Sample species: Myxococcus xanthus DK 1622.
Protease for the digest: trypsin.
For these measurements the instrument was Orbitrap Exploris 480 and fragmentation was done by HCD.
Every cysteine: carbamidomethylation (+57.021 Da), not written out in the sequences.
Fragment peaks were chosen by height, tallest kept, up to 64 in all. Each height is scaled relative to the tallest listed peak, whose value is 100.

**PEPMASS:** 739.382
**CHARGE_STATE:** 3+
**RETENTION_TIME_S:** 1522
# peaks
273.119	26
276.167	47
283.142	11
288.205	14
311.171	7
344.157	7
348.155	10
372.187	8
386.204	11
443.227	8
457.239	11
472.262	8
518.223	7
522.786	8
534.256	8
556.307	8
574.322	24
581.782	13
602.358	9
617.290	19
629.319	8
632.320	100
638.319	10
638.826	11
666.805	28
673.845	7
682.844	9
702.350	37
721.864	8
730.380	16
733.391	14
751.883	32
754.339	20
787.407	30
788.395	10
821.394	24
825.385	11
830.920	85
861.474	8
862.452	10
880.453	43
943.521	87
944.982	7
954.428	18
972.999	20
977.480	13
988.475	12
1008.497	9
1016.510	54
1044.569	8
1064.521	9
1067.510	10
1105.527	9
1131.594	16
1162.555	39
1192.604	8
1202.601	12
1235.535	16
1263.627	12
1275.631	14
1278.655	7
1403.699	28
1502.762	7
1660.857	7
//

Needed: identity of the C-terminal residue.
R, that is, arginine.

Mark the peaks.
830.920 = y16++, 1016.510 = y20++, 880.453 = y17++, 1162.555 = y10, 702.350 = y13++, 751.883 = y14++, 787.407 = y15++, 1403.699 = y13, 273.119 = internal SGQ, 972.999 = y19++, 733.391 = y6, 1275.631 = y11, 288.205 = y2, 977.480 = y8, 581.782 = y10++, 457.239 = b5, 638.826 = y11++ 13C, 386.204 = internal LSGQ, 862.452 = y7, 638.319 = y11++, 1064.521 = y21-NH3++, 602.358 = y5, 1105.527 = y9, 372.187 = internal SGQV, 556.307 = b6, 629.319 = y11-H2O++, 1660.857 = y16, 673.845 = y12++, 311.171 = b4-H2O, 1502.762 = y14

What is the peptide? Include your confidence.
ALSGQVSAVGALGQDEMGKELR
Estimated probability: 0.99

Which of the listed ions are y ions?
y2, y5, y6, y7, y8, y9, y10, y11, y12, y13, y14, y15, y16, y17, y19 and y20.

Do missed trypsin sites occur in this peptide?
The missed-cleavage count is 1, with no cut after K19.